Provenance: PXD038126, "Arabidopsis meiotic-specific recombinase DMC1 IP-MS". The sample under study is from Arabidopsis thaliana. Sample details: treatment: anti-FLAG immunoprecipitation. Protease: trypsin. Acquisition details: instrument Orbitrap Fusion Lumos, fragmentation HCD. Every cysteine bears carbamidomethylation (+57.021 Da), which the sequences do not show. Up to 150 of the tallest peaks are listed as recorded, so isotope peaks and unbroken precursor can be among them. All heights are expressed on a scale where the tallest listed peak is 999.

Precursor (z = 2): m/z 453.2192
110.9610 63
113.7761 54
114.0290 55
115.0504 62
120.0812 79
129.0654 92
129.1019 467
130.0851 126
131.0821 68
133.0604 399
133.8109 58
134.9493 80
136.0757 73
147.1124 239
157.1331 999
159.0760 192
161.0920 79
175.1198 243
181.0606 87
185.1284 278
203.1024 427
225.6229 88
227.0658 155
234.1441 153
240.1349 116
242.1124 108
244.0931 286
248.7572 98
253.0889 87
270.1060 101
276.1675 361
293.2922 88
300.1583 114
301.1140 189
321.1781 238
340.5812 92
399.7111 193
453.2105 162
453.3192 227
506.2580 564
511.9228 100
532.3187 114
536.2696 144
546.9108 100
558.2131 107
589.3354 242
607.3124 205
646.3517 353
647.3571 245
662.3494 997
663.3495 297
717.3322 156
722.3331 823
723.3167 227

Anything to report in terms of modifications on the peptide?
No modification to report.

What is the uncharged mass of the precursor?
904.424 Da [(m/z − 1.00728) × 2].

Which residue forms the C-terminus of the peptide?
R, arginine.

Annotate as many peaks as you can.
y1: 175.1198
y2: 276.1675
y4: 506.2580
y6: 662.3494
b2: 244.0931
b3: 301.1140
b2-NH3: 227.0658
y6 13C: 663.3495

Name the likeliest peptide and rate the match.
DQGVTETR
How sure: good
Competing matches: none close

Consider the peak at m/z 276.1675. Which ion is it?
m/z 276.1675 is y2: the last 2 residues (TR), charge 1+.

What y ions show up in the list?
y1, y2, y4 and y6.